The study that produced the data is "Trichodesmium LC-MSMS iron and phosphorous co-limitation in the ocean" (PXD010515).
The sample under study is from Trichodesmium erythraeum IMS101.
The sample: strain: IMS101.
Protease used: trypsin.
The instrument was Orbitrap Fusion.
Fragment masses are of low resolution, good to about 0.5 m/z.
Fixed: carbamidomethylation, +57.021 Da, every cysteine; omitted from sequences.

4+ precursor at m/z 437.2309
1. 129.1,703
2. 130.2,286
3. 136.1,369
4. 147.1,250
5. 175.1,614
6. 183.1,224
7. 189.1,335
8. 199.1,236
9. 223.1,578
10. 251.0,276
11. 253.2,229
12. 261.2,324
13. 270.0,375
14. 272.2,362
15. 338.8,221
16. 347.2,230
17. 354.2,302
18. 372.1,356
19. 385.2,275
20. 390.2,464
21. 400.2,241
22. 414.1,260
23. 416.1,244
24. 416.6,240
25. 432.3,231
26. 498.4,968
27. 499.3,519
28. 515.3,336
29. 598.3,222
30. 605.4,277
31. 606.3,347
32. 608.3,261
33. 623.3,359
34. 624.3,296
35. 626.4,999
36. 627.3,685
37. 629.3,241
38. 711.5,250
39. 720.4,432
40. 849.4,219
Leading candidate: IRLDQLASEDSKENK [firm]
Molecular formula: C72H124N22O28 | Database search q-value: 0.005 | Protein: Uncharacterized protein (Tery_3625, Q10YH9) | Organism: Trichodesmium erythraeum
Peak labels:
1. 129.1,703 "y1-H2O"
2. 130.2,286 "unassigned"
3. 136.1,369 "unassigned"
4. 147.1,250 "y1"
5. 175.1,614 "unassigned"
6. 183.1,224 "unassigned"
7. 189.1,335 "unassigned"
8. 199.1,236 "unassigned"
9. 223.1,578 "unassigned"
10. 251.0,276 "unassigned"
11. 253.2,229 "b2-NH3"
12. 261.2,324 "y2"
13. 270.0,375 "unassigned"
14. 272.2,362 "unassigned"
15. 338.8,221 "unassigned"
16. 347.2,230 "unassigned"
17. 354.2,302 "unassigned"
18. 372.1,356 "unassigned"
19. 385.2,275 "unassigned"
20. 390.2,464 "y3"
21. 400.2,241 "unassigned"
22. 414.1,260 "unassigned"
23. 416.1,244 "unassigned"
24. 416.6,240 "unassigned"
25. 432.3,231 "unassigned"
26. 498.4,968 "b4"
27. 499.3,519 "unassigned"
28. 515.3,336 "unassigned"
29. 598.3,222 "unassigned"
30. 605.4,277 "y5"
31. 606.3,347 "unassigned"
32. 608.3,261 "b5-H2O"
33. 623.3,359 "unassigned"
34. 624.3,296 "unassigned"
35. 626.4,999 "b5"
36. 627.3,685 "unassigned"
37. 629.3,241 "unassigned"
38. 711.5,250 "a6"
39. 720.4,432 "y6"
40. 849.4,219 "y7"